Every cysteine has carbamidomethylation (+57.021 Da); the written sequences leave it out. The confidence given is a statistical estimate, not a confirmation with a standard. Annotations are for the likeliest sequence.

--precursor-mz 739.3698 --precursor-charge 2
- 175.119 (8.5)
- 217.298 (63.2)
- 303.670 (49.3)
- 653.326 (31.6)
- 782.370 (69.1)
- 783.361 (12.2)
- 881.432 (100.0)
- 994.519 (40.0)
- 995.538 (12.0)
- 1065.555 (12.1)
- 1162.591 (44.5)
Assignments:
m/z 175.119: y1 +R
m/z 653.326: y5
m/z 782.370: y6 +E
m/z 881.432: y7 +V
m/z 994.519: y8 +L
m/z 1065.555: y9 +A
m/z 1162.591: y10 +P
Leading candidate: SGNGPALVEVESYR (99%)
Calculated monoisotopic mass: 1476.7209 Da; Precursor mass error: +2.8 ppm; Protein: Thiamine pyrophosphate-dependent dehydrogenase E1 component subunit alpha (IGS65_008290, A0AAX1K1M4); Observed mass: 1476.725 Da

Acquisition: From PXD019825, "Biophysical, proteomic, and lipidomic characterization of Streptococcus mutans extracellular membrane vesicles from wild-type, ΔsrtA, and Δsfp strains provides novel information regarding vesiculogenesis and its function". Sample species: Streptococcus mutans serotype C. Sample details: material: cytoplasmic membrane; medium: Terleckyj defined medium; genotype: wild type. Proteins were cut into peptides with trypsin. Acquisition was done on Q Exactive HF.